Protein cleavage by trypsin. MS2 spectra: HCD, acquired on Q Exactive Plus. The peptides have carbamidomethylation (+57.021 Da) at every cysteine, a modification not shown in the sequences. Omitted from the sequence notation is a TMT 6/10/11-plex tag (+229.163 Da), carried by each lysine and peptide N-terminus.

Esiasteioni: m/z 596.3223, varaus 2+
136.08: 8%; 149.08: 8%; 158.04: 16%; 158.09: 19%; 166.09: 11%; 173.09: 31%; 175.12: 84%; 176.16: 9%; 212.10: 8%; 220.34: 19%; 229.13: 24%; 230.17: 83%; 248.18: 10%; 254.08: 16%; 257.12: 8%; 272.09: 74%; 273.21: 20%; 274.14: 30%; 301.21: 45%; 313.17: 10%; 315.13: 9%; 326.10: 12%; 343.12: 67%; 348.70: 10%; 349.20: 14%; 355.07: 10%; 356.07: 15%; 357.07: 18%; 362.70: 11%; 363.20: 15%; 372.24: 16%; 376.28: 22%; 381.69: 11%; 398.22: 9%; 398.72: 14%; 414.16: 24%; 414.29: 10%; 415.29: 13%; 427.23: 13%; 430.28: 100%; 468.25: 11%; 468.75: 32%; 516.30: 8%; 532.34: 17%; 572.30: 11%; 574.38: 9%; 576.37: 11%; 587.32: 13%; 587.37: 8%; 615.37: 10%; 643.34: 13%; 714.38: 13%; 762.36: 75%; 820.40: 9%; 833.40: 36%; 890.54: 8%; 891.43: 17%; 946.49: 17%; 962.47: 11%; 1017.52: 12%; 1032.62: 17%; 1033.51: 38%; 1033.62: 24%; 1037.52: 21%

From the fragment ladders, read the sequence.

Precursor m/z 596.3223, charge 2+, neutral mass 1190.630 Da.

Series: y; read from: C-terminus; start: water plus a proton (19.018):
y1 175.12: +156.10 = R
y(n) 430.28: +255.16 = tentatively R + V, order unknown
y(n) 820.40: +390.12 = a gap of unknown composition
y(n) 891.43: +71.03 = A
How far from the last y ion to MH+? 300.21 = A with the terminal +229.16

The b ions, taken from the N-terminus, build up from a proton (1.007):
b1 301.21: +300.20 = A with the terminal +229.16
b2 372.24: +71.03 = A
b4 516.30: +144.06 = tentatively G + S, order unknown
b6 762.36: +246.06 = tentatively D + M, order unknown
b7 833.40: +71.04 = A
b8 946.49: +113.09 = L/I
b9 1017.52: +71.03 = A
Final b -> MH+ less water: 156.11 = R

Reading, N- to C-terminus: AA[144.06 Da][246.06 Da]ALAR (unresolved stretches are given as masses). I and L are not distinguished.

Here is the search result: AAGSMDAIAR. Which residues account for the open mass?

The gap of 144.06 is GS, calculated 144.053.
The gap of 246.06 is MD, calculated 246.067.
Its calculated mass is 1190.628 Da, and the precursor gives 1190.630.

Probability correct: 99%
Annotated peaks:
mz,ion
175.12,y1
430.28,y4
820.40,y8
891.43,y9
301.21,b1
372.24,b2
516.30,b4
762.36,b6
833.40,b7
946.49,b8
1017.52,b9
158.09,y1-NH3
229.13,y2-NH3
273.21,a1
587.32,precursor-H2O++
230.17,whole tag